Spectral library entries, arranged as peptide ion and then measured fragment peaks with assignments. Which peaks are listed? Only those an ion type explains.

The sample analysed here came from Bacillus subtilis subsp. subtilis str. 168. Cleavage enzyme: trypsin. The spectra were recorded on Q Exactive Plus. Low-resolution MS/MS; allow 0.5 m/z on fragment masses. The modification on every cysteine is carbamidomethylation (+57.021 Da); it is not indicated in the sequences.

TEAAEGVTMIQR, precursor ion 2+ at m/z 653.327
203.16 4 a2
231.02 12 b2
284.19 4 b3-H2O
286.14 6 y2-NH3
302.13 14 b3
303.21 16 y2
345.15 4 a4
355.14 5 b4-H2O
373.16 10 b4
416.38 29 y3
502.18 17 b5
538.28 10 y10++
541.29 13 b6-H2O
547.43 40 y4
559.21 8 b6
741.36 12 b8-H2O
747.50 29 y6
759.43 15 b8
786.40 3 y7-H2O
804.44 100 y7
890.32 16 b9
933.54 51 y8
934.54 7 y8 isotope
1004.59 24 y9
1057.67 11 y10-H2O
1058.58 15 y10-NH3
1059.64 4 y10-NH3 isotope
1075.59 37 y10
1076.53 3 y10 isotope
1113.53 5 b11-H2O
Assignment confidence: very high